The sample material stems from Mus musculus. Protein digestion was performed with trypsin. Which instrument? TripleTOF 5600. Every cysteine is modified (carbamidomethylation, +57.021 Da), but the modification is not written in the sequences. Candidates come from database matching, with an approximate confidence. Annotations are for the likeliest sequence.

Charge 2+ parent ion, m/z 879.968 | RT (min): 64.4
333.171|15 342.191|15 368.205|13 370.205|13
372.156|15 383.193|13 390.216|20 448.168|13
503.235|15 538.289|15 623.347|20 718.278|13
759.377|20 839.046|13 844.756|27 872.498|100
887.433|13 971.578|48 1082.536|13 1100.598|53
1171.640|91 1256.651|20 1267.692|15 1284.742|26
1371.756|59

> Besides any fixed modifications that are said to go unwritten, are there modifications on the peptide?
No, there is none to report.

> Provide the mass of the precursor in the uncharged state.
Neutral mass = 2 × (m/z − 1.00728) = 1757.921 Da.

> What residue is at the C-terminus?
Arginine, symbol R.

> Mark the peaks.
* 390.216 = y_4
* 872.498 = y_8
* 971.578 = y_9
* 1100.598 = y_10
* 1171.640 = y_11
* 1284.742 = y_12
* 1371.756 = y_13
* 887.433 = b_9
* 1256.651 = b_12
* 1267.692 = y_12-NH3

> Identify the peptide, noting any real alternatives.
ASTQSLAEVLQQLGASR [0.99]

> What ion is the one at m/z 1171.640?
At m/z 1171.640 the ion is y_11, which denotes the last 11 residues (AEVLQQLGASR), charge 1+.

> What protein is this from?
All-trans-retinol 13,14-reductase (Retsat, Q64FW2), residues 236 to 252.